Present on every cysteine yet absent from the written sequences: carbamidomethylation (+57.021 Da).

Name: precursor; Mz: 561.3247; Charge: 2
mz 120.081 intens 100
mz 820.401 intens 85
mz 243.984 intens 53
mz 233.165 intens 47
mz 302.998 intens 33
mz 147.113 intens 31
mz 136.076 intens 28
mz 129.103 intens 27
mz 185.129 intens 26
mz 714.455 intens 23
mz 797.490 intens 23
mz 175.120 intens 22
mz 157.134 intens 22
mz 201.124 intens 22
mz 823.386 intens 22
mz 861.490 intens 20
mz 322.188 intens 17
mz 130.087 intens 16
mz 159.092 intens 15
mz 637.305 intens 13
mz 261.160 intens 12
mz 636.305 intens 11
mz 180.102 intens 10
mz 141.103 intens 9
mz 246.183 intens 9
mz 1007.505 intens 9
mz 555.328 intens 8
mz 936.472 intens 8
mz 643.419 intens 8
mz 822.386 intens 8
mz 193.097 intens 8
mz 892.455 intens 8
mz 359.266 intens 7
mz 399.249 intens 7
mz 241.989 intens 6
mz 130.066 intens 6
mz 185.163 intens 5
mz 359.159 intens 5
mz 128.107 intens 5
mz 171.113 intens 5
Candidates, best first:
  FLM(ox)ANGLLVK [99%]
PTMs: oxidation on M3
Formula: C52H88N12O13S
Error: +3.0 ppm
Bond coverage: 6 of 9
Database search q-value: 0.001
From protein: Rab GDP dissociation inhibitor (101738804, A0A8R2ANU0)
Annotation: 120.081 [imm(F)], 129.103 [y1-H2O], 130.087 [y1-NH3], 147.113 [y1], 233.165 [a2], 246.183 [y2], 261.160 [b2], 359.266 [y3], 643.419 [y6], 714.455 [y7], 797.490 [y8-CH4SO], 861.490 [y8]

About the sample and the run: In terms of species, the sample is from Bombyx mori. Recorded for this sample: material: whole animal; time: pupa, day 3 post-pupation; stage: pupa. The proteins were cleaved with trypsin. Which instrument and fragmentation? Orbitrap Exploris 480 and HCD.